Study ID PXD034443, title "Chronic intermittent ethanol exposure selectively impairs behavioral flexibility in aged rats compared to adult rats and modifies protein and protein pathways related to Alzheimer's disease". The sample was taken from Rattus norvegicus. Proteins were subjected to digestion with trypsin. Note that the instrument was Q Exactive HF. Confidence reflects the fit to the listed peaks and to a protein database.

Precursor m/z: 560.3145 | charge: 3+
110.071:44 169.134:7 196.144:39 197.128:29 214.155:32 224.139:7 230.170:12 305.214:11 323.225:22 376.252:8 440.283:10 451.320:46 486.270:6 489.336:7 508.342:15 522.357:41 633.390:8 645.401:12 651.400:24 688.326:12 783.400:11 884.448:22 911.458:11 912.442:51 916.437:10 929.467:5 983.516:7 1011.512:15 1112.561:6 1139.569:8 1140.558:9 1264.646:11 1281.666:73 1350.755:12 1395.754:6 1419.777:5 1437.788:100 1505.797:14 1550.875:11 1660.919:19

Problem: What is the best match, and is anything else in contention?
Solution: QISSLRDEVEAK(tmtpro) (99%)

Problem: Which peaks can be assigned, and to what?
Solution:
214.16  a2
224.14  b2-H2O
305.21  tag ion
451.32  y1
522.36  y2
633.39  y3-H2O
651.40  y3
783.40  b7-NH3
911.46  b8-H2O
912.44  b8-NH3
929.47  b8
1011.51  b9-NH3
1139.57  b10-H2O
1140.56  b10-NH3
1350.76  y9
1419.78  y10-H2O
1437.79  y10
1550.88  y11

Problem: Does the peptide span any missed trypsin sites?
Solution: Count: 1. Location: after R6.